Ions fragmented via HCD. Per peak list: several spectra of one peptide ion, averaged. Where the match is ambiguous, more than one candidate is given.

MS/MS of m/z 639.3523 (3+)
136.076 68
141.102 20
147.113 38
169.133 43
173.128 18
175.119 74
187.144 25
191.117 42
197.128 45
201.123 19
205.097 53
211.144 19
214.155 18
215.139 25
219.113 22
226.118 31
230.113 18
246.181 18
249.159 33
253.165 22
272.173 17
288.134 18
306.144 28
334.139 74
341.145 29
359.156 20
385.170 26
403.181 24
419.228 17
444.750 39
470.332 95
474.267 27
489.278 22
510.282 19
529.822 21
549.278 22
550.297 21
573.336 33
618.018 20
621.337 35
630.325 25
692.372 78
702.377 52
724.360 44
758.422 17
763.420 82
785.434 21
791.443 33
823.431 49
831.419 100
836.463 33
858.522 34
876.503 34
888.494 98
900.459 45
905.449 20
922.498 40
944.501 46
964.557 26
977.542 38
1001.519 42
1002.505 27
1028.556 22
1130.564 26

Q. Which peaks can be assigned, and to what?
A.
175.119  y1
550.297  y4
621.337  y5
692.372  y6
791.443  y7
888.494  y8
444.750  y8(2+)
785.434  b7
900.459  b8
1028.556  b9
253.165  b2-17
836.463  b8-64
964.557  b9-64
618.018  precursor-64(3+)

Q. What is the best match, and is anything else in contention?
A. LRPM[Oxidation]TGLDKPVAAFLDR
ID confidence: confident, 99%
Also possible: -

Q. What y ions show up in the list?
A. y1, y4, y5, y6, y7 and y8.

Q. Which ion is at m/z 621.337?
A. At m/z 621.337: y5, corresponding to the last 5 residues (AFLDR), charge 1+.

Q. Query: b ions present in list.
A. b7, b8 and b9.

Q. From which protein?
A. RNase adapter protein RapZ (rapZ, P0A894), residues 195 to 211.